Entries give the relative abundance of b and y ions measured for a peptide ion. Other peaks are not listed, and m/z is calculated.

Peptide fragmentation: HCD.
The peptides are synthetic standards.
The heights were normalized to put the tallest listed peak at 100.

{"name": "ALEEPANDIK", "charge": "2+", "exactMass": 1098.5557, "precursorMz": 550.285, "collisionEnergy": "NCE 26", "peak_list": [[147.1128, 4, "y1"], [185.1284, 60, "b2"], [260.1969, 8, "y2"], [314.1711, 20, "b3"], [329.1819, 27, "y6(2+)"], [375.2238, 2, "y3"], [443.2137, 13, "b4"], [458.2245, 7, "y8(2+)"], [489.2667, 4, "y4"], [514.7666, 8, "y9(2+)"], [560.3038, 4, "y5"], [657.3566, 100, "y6"], [786.3992, 34, "y7"], [840.3734, 2, "b8"], [915.4418, 74, "y8"]]}

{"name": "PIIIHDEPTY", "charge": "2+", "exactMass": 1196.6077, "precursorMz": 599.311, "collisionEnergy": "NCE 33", "peak_list": [[182.0812, 100, "y1"], [211.1441, 69, "b2"], [283.1288, 27, "y2"], [287.6892, 6, "b5(2+)"], [324.2282, 31, "b3"], [345.2027, 18, "b6(2+)"], [380.1816, 45, "y3"], [409.7240, 36, "b7(2+)"], [437.3122, 13, "b4"], [458.2504, 31, "b8(2+)"], [508.7742, 12, "b9(2+)"], [509.2242, 5, "y4"], [574.3712, 14, "b5"], [689.3981, 29, "b6"], [761.3101, 16, "y6"], [818.4407, 56, "b7"], [874.3941, 8, "y7"], [987.4782, 30, "y8"], [1016.5411, 9, "b9"], [1100.5623, 7, "y9"]]}

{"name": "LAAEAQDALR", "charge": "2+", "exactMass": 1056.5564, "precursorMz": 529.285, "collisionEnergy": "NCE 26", "peak_list": [[175.1190, 9, "y1"], [185.1284, 100, "b2"], [256.1656, 30, "b3"], [288.2030, 5, "y2"], [337.1850, 5, "y6(2+)"], [359.2401, 7, "y3"], [385.2082, 12, "b4"], [401.7063, 3, "y7(2+)"], [437.2249, 23, "y8(2+)"], [456.2453, 4, "b5"], [472.7434, 7, "y9(2+)"], [474.2671, 11, "y4"], [584.3038, 1, "b6"], [602.3256, 15, "y5"], [673.3628, 29, "y6"], [802.4053, 17, "y7"], [873.4424, 41, "y8"], [944.4796, 9, "y9"]]}

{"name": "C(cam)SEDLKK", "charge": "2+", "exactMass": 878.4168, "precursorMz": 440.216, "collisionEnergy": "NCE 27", "peak_list": [[147.1128, 95, "y1"], [248.0699, 52, "b2"], [275.2078, 37, "y2"], [316.6843, 3, "y5(2+)"], [360.2003, 14, "y6(2+)"], [367.1629, 3, "b6(2+)"], [377.1125, 17, "b3"], [388.2918, 59, "y3"], [492.1395, 84, "b4"], [503.3188, 44, "y4"], [605.2236, 20, "b5"], [632.3614, 99, "y5"], [719.3934, 100, "y6"], [733.3185, 7, "b6"]]}

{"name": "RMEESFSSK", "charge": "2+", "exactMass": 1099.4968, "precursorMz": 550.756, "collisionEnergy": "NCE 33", "peak_list": [[147.1128, 87, "y1"], [234.1448, 88, "y2"], [288.1489, 6, "b2"], [317.1367, 3, "b5(2+)"], [321.1768, 45, "y3"], [417.1915, 17, "b3"], [434.1869, 4, "b7(2+)"], [468.2453, 8, "y4"], [546.2341, 46, "b4"], [555.2773, 13, "y5"], [633.2661, 100, "b5"], [684.3199, 8, "y6"], [780.3345, 83, "b6"], [867.3665, 87, "b7"], [944.4030, 7, "y8"], [954.3986, 55, "b8"]]}

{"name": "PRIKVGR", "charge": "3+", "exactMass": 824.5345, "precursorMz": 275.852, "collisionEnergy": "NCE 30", "peak_list": [[175.1190, 35, "y1"], [232.1404, 89, "y2"], [248.1737, 7, "b4(2+)"], [254.1611, 100, "b2"], [297.7079, 5, "b5(2+)"], [331.2088, 96, "y3"], [364.7481, 16, "y6(2+)"], [367.2452, 10, "b3"], [459.3038, 13, "y4"], [495.3402, 20, "b4"], [572.3879, 5, "y5"]]}

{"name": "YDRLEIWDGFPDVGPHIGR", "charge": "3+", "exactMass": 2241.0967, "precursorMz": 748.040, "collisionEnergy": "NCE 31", "peak_list": [[175.1190, 5, "y1"], [232.1404, 14, "y2"], [241.6453, 4, "y4(2+)"], [290.1717, 11, "y5(2+)"], [318.6824, 15, "y6(2+)"], [339.1663, 1, "b5(2+)"], [345.2245, 9, "y3"], [368.2166, 28, "y7(2+)"], [425.7301, 4, "y8(2+)"], [435.1987, 4, "b3"], [474.2565, 83, "y9(2+)"], [482.2834, 5, "y4"], [488.7480, 3, "b7(2+)"], [546.2615, 4, "b8(2+)"], [547.7907, 3, "y10(2+)"], [574.7722, 10, "b9(2+)"], [576.3015, 2, "y11(2+)"], [579.3362, 24, "y5"], [636.3576, 49, "y6"], [677.3253, 19, "b5"], [735.4260, 38, "y7"], [790.4094, 27, "b6"], [850.4530, 20, "y8"], [947.5057, 100, "y9"], [976.4887, 7, "b7"], [1091.5156, 21, "b8"], [1094.5741, 2, "y10"], [1148.5371, 50, "b9"], [1151.5956, 4, "y11"], [1266.6226, 4, "y12"], [1295.6055, 29, "b10"], [1507.6852, 7, "b12"]]}

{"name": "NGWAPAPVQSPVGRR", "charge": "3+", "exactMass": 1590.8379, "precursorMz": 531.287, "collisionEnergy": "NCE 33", "peak_list": [[172.0717, 5, "b2"], [175.1190, 5, "y1"], [358.1510, 17, "b3"], [429.1881, 5, "b4"], [498.2909, 25, "y9(2+)"], [533.8094, 7, "y10(2+)"], [582.3358, 100, "y11(2+)"], [584.3627, 2, "y5"], [617.8544, 61, "y12(2+)"], [671.3947, 2, "y6"], [710.8940, 10, "y13(2+)"], [739.4048, 4, "y14(2+)"]]}

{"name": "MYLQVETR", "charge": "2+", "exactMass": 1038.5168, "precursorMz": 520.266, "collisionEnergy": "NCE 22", "peak_list": [[175.1190, 3, "y1"], [276.1666, 8, "y2"], [295.1111, 67, "b2"], [373.2138, 19, "y6(2+)"], [405.2092, 19, "y3"], [408.1952, 19, "b3"], [454.7455, 10, "y7(2+)"], [504.2776, 35, "y4"], [536.2537, 8, "b4"], [632.3362, 54, "y5"], [635.3221, 4, "b5"], [745.4203, 100, "y6"], [764.3647, 2, "b6"], [908.4836, 25, "y7"]]}

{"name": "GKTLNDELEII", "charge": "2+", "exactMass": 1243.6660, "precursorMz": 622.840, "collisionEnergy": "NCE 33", "peak_list": [[132.1019, 72, "y1"], [186.1237, 22, "b2"], [245.1860, 48, "y2"], [400.2554, 8, "b4"], [514.2984, 6, "b5"], [629.3253, 16, "b6"], [758.3679, 25, "b7"], [871.4520, 35, "b8"], [1000.4946, 100, "b9"], [1113.5786, 16, "b10"]]}